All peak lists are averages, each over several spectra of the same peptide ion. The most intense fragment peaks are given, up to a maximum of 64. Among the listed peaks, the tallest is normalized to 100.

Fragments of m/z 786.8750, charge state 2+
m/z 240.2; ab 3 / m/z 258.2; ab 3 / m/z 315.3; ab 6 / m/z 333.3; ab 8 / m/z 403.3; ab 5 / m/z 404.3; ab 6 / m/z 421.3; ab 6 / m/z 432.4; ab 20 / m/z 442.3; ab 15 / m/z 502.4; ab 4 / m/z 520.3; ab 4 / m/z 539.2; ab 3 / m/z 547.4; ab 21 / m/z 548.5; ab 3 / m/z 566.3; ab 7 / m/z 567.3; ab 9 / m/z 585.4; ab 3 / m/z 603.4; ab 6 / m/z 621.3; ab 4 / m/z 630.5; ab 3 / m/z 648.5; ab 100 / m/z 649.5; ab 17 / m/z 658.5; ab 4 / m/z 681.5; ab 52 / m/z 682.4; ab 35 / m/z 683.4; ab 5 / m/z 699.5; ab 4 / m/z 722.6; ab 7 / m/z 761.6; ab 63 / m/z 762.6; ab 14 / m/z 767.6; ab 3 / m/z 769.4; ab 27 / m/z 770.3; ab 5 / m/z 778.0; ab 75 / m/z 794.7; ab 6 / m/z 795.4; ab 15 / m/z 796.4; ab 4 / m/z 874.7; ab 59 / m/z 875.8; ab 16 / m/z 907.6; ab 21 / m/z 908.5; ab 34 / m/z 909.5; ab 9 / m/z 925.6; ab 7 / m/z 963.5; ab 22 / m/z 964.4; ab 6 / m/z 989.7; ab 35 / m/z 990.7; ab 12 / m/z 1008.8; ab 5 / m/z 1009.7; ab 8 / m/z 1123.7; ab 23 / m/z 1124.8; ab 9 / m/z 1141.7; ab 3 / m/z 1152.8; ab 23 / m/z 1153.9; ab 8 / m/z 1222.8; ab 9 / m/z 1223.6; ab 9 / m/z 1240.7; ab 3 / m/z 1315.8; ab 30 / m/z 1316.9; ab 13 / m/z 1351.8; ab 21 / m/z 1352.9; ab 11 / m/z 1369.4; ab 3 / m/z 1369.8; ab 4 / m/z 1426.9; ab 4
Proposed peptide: QEYYDLITDVEGK
Confidence: 99%
Molecular formula: C70H105N15O26
Identified fragments:
y3 333.3
y4 432.4
y5 547.4
y6 648.5
y7 761.6
y8 874.7
y9 989.7
y10 1152.8
y11 1315.8
y11^2 658.5
b2 258.2
b3 421.3
b5 699.5
b7 925.6
b9 1141.7
b10 1240.7
b11 1369.8
y3-18 315.3
y6-18 630.5
b2-18 240.2
b3-18 403.3
b3-17 404.3
b4-18 566.3
b4-17 567.3
b5-18 681.5
b6-17 795.4
b7-18 907.6
b7-17 908.5
b8-17 1009.7
b9-18 1123.7
b10-18 1222.8
b11-18 1351.8
p-18^2 778.0
y5 isotope 548.5
y6 isotope 649.5
y7 isotope 762.6
b6-17 isotope 796.4
y8 isotope 875.8
b7-17 isotope 909.5
y9 isotope 990.7
b9-18 isotope 1124.8
y10 isotope 1153.9
y11 isotope 1316.9
b11-18 isotope 1352.9

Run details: Sample species: Gallus gallus. Peptide fragmentation: CID. The fragment scans are low resolution (about ±0.5 m/z).